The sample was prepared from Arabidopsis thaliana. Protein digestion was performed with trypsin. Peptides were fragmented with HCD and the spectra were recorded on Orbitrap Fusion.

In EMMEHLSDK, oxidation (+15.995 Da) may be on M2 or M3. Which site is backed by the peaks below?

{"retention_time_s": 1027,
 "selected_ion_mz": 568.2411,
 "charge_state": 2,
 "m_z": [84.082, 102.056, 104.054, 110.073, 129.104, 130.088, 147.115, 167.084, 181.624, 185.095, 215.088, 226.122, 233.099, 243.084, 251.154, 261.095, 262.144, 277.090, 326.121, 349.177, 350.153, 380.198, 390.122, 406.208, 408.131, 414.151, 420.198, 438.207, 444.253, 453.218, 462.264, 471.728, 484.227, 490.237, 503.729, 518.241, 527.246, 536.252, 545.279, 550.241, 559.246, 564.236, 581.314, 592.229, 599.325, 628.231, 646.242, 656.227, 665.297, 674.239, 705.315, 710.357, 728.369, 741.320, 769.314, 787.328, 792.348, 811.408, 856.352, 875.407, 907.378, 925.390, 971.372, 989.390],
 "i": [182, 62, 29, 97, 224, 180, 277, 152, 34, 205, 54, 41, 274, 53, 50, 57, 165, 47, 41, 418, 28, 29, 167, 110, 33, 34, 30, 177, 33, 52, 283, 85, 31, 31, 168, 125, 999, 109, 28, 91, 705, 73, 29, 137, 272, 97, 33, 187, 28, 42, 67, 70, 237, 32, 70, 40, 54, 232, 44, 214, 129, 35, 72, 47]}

The site is M3, and the peptide is written EMM(ox)EHLSDK. Ion(s) b2 at 261.095, y7 2+ at 438.207 and y7 at 875.407: match for M3, no match for M2.

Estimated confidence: near certain, 99%
Fragment ions: y1 147.115; y2 262.144; y3 349.177; y4 462.264; y5 599.325; y6 728.369; y7 875.407; y7 2+ 438.207; y8 2+ 503.729; b2 261.095; b3 408.131; b5 674.239; b6 787.328; b8 989.390; y1-H2O 129.104; y1-NH3 130.088; y4-H2O 444.253; y5-H2O 581.314; y6-H2O 710.357; y7-CH4SO 811.408; y7-CH4SO 2+ 406.208; y8-CH4SO 2+ 471.728; b2-H2O 243.084; b3-H2O 390.122; b5-H2O 656.227; b6-H2O 769.314; b7-H2O 856.352; b8-CH4SO 925.390; b8-H2O 971.372; a1 102.056; a2 233.099; a5 646.242; precursor-CH4SO 2+ 536.252; precursor-H2O 2+ 559.246; int(HL) 251.154; int(M(ox)E) 277.090; int(EHL) 380.198; int(M(ox)EH) 414.151; int(HLSD) 453.218; imm(K-NH3) 84.082; imm(M) 104.054; imm(H) 110.073